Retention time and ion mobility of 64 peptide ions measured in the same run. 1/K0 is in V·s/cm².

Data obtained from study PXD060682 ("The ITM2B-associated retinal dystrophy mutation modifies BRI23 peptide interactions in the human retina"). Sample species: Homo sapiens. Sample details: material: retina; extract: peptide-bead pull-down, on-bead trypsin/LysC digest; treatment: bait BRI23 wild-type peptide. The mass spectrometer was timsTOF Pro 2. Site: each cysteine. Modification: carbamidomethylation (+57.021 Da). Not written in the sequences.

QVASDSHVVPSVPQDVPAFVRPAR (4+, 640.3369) RT 30.4 min; 1/K0 = 0.958
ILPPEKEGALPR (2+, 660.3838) RT 15.7 min; 1/K0 = 1.021
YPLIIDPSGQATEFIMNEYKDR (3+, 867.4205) RT 41.5 min; 1/K0 = 1.093
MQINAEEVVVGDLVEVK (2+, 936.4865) RT 40.6 min; 1/K0 = 1.161
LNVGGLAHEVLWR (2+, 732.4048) RT 35.7 min; 1/K0 = 1.081
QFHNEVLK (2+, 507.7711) RT 10.4 min; 1/K0 = 0.854
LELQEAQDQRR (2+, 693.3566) RT 11.3 min; 1/K0 = 0.980
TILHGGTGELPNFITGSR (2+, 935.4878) RT 32.6 min; 1/K0 = 1.132
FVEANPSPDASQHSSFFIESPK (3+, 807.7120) RT 28.4 min; 1/K0 = 0.978
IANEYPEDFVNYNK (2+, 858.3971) RT 27.5 min; 1/K0 = 1.095
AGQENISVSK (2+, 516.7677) RT 8.4 min; 1/K0 = 0.827
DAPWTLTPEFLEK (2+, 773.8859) RT 40.6 min; 1/K0 = 1.041
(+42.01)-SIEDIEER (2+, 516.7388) RT 14.6 min; 1/K0 = 0.823
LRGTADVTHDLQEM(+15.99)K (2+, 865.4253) RT 19.7 min; 1/K0 = 1.104
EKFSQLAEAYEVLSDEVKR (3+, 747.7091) RT 39.6 min; 1/K0 = 0.996
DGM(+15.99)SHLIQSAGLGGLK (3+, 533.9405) RT 33.4 min; 1/K0 = 0.821
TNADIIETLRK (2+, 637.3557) RT 22.4 min; 1/K0 = 0.969
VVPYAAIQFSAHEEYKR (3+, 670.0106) RT 27.1 min; 1/K0 = 0.953
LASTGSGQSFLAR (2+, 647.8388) RT 18.7 min; 1/K0 = 0.951
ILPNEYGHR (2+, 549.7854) RT 10.9 min; 1/K0 = 0.883
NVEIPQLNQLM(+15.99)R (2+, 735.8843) RT 37.7 min; 1/K0 = 1.017
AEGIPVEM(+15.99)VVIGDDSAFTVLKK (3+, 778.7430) RT 37.7 min; 1/K0 = 1.030
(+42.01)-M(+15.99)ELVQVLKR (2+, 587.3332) RT 34.0 min; 1/K0 = 0.941
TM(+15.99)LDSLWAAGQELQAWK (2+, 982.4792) RT 41.9 min; 1/K0 = 1.183
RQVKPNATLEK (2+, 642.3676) RT 6.1 min; 1/K0 = 0.945
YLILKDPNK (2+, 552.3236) RT 17.0 min; 1/K0 = 0.901
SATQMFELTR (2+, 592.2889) RT 27.1 min; 1/K0 = 0.886
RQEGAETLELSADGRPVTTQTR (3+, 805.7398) RT 17.6 min; 1/K0 = 1.066
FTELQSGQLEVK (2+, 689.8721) RT 22.7 min; 1/K0 = 0.985
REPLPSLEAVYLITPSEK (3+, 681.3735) RT 37.8 min; 1/K0 = 0.977
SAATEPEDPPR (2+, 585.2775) RT 7.7 min; 1/K0 = 0.881
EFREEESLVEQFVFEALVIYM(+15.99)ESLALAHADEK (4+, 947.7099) RT 42.6 min; 1/K0 = 1.131
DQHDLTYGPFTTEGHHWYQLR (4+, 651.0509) RT 31.3 min; 1/K0 = 0.926
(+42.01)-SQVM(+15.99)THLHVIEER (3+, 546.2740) RT 23.6 min; 1/K0 = 0.863
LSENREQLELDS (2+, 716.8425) RT 17.2 min; 1/K0 = 0.989
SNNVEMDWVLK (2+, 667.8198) RT 33.3 min; 1/K0 = 0.954
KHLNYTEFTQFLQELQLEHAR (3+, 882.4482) RT 40.4 min; 1/K0 = 1.099
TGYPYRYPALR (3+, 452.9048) RT 20.6 min; 1/K0 = 0.797
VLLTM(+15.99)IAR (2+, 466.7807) RT 30.7 min; 1/K0 = 0.813
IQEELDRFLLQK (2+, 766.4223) RT 32.7 min; 1/K0 = 1.057
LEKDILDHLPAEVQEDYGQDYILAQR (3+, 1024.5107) RT 37.1 min; 1/K0 = 1.096
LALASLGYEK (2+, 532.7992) RT 27.4 min; 1/K0 = 0.900
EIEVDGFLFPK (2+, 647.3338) RT 39.3 min; 1/K0 = 0.991
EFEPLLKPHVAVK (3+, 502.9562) RT 23.2 min; 1/K0 = 0.847
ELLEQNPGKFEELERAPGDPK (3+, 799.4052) RT 25.7 min; 1/K0 = 1.063
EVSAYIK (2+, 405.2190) RT 13.0 min; 1/K0 = 0.759
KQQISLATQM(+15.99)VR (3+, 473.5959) RT 13.4 min; 1/K0 = 0.803
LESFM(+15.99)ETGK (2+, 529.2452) RT 18.4 min; 1/K0 = 0.847
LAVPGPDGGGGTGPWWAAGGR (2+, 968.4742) RT 34.9 min; 1/K0 = 1.143
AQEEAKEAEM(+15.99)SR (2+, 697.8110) RT 6.4 min; 1/K0 = 0.993
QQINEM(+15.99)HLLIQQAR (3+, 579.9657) RT 29.5 min; 1/K0 = 0.851
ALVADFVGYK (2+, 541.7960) RT 30.9 min; 1/K0 = 0.861
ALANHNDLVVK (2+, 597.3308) RT 12.2 min; 1/K0 = 0.936
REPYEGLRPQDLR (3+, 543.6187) RT 18.3 min; 1/K0 = 0.861
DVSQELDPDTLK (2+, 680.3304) RT 23.3 min; 1/K0 = 0.961
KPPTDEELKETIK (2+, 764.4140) RT 13.0 min; 1/K0 = 1.025
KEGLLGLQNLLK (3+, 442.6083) RT 36.0 min; 1/K0 = 0.763
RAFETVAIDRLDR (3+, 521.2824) RT 21.7 min; 1/K0 = 0.830
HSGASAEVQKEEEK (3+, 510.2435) RT 5.0 min; 1/K0 = 0.840
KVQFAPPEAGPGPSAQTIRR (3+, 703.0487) RT 18.5 min; 1/K0 = 1.025
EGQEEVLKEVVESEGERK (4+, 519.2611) RT 28.1 min; 1/K0 = 0.825
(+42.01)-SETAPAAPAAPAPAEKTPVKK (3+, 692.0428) RT 13.0 min; 1/K0 = 0.904
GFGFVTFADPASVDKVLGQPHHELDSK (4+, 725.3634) RT 37.3 min; 1/K0 = 0.984
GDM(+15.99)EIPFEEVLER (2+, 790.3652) RT 41.0 min; 1/K0 = 1.038